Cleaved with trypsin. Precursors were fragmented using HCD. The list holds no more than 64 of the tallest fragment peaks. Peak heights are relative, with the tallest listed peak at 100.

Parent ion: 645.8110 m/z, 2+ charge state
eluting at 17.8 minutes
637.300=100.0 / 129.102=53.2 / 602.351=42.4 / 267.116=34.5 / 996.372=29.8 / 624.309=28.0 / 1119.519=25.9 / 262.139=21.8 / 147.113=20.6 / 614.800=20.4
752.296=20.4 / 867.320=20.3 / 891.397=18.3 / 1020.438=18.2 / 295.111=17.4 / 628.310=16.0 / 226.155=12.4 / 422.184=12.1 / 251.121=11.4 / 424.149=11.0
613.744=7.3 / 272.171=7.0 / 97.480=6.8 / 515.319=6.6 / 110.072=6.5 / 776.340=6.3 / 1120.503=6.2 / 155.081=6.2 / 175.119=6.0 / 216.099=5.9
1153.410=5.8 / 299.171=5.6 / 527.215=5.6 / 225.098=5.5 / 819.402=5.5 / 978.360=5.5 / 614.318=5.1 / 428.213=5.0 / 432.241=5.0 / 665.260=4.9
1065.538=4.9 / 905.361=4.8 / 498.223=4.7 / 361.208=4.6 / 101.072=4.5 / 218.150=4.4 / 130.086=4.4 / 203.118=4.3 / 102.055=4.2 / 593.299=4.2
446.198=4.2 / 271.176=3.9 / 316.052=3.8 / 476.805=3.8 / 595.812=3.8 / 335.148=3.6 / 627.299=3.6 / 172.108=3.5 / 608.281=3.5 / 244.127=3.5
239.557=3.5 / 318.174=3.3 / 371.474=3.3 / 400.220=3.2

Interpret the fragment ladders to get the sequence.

The precursor sits at m/z 645.8110 with charge 2+, so the neutral mass is 1289.607 Da.

y ions: C-terminus first, starting mass water plus a proton (19.018):
y1 147.113: +128.095 = K
y2 262.139: +115.026 = D
y3 361.208: +99.069 = V
y4 432.241: +71.033 = A
y(n) 891.397: +459.156 = a gap that this step does not resolve
y(n) 1020.438: +129.041 = E
y(n) 1119.519: +99.081 = V
Delta (MH+ - last y): 171.10 = K with the terminal +43.01

b series, read from the N-terminus, beginning at a proton (1.007):
b1 172.108: +171.101 = K with the terminal +43.01
b2 271.176: +99.068 = V
b3 400.220: +129.044 = E

What the steps support is [+43.0058]-KVE{459.156}AVDK; they leave the rest open.

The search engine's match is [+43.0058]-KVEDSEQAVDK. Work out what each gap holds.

459.156: DSEQ, 459.160 by calculation
Total: 1289.610 Da calculated, 1289.607 Da from the precursor.

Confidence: 99%
Annotation: immonium Q = 101.072; immonium E = 102.055; y1-H2O = 129.102; y1-NH3 = 130.086; y1 = 147.113; b1 = 172.108; y2-H2O = 244.127; y2 = 262.139; b2 = 271.176; int. QAV = 299.171; y3 = 361.208; b3 = 400.220; int. EQAV = 428.213; y4 = 432.241; y8++ = 446.198; b4-NH3 = 498.223; precursor-NH3++ = 637.300; y8 = 891.397; y9 = 1020.438; y10 = 1119.519